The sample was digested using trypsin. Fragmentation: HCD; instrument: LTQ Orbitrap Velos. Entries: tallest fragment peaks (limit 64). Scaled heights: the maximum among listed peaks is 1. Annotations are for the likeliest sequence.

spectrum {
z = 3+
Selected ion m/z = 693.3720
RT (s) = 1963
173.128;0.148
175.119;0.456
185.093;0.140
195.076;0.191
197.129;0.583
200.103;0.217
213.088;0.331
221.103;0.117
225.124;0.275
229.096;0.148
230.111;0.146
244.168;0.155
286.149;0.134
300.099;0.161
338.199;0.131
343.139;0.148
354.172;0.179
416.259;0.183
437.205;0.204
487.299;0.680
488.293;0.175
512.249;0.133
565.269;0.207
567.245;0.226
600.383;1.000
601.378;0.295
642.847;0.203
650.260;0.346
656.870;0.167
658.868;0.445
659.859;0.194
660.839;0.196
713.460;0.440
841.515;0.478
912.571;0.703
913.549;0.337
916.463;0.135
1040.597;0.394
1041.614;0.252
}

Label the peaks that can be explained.
y1 at 175.12 | y3 at 416.26 | y4 at 487.30 | y5 at 600.38 | y6 at 713.46 | y7 at 841.52 | y8 at 912.57 | y9 at 1040.60 | b2 at 225.12 | b3 at 354.17 | y2-17 at 286.15 | b4-18 at 437.21 | b5-18 at 565.27 | a2 at 197.13 | int. QA at 200.10 | int. NN at 229.10 | int. TQ at 230.11 | int. NNN at 343.14 | y5 isotope at 601.38 | y9 isotope at 1041.61

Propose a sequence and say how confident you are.
1) [-17.0265]-QLETQNNNLQAQILALQR, probability 99%